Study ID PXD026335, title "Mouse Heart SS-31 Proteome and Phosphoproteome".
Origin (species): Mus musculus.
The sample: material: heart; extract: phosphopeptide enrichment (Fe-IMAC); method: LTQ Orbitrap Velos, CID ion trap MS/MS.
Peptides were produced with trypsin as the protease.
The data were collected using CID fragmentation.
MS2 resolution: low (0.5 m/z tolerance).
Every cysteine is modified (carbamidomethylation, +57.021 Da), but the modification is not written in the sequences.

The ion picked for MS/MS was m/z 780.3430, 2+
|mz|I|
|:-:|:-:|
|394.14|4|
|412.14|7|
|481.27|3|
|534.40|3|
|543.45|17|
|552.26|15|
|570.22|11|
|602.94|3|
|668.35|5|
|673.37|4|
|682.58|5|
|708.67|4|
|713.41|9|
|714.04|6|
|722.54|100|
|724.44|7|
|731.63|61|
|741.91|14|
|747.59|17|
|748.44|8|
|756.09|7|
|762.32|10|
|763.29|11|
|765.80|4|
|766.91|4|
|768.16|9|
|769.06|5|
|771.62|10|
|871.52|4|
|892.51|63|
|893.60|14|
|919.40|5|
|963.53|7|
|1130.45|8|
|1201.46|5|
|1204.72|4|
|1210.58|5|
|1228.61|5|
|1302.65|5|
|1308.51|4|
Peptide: EQTAS[+79.9663]APAT[+79.9663]PLVSK, probability 95%
Precursor error: +2.1 ppm
Explained intensity: 53%
Protein: Cordon-bleu protein-like 1 (Cobll1, Q3UMF0)
Protein positions: 296-309
Organism: Mus musculus
Observed mass: 1558.671 Da
Matched peaks: b4-18 412.14, y5 543.45, y11-98^2 552.26, b6-98 570.22, y12-98^2 602.94, b6 668.35, y6 724.44, parent-98^2 731.63, parent-18^2 771.62, y8 892.51, y8+i 893.60, b9-98 919.40, y9 963.53, y10 1130.45, y11 1201.46, y12-98 1204.72, b11-17 1210.58, b12-98 1228.61, y12 1302.65, b12-18 1308.51